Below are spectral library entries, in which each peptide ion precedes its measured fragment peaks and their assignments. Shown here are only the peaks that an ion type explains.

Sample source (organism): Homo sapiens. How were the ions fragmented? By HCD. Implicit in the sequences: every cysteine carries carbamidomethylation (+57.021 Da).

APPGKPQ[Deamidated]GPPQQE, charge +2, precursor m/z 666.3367
(1163.570, 100) = y11
(141.102, 65) = a2
(404.178, 42) = y3
(169.097, 35) = b2
(630.815, 30) = y12^2
(881.400, 22) = y8
(258.109, 15) = y2-H2O
(1146.545, 14) = y11-NH3
(386.167, 13) = y3-H2O
(387.152, 13) = y3-NH3
(380.230, 13) = int(PPGK)
(598.284, 13) = y5
(582.289, 11) = y11^2
(1056.549, 11) = b11
(622.303, 11) = y12-NH3^2
(259.093, 9) = y2-NH3
(283.177, 9) = int(PGK)
(655.304, 9) = y6
(276.119, 9) = y2
(252.135, 9) = int(PPG)
(1066.519, 6) = y10
(323.172, 5) = b4
(501.227, 5) = y4
(451.268, 4) = b5
(101.072, 4) = immonium Q
(509.271, 4) = int(PGKPQ[Deamidated])
(477.283, 3) = int(PPGKP)
Estimated probability: 99%

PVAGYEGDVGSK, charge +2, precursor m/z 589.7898
(169.135, 100) = a2
(982.453, 79) = y10
(197.130, 46) = b2
(911.411, 27) = y9
(268.167, 17) = b3
(390.236, 15) = y4
(291.168, 13) = y3
(562.287, 13) = y6
(129.104, 11) = y1-H2O
(147.114, 11) = y1
(691.334, 10) = y7
(1081.518, 7) = y11
(854.388, 7) = y8
(234.146, 6) = y2
(130.088, 5) = y1-NH3
(964.453, 4) = y10-H2O
(136.077, 3) = immonium Y
Estimated probability: 99%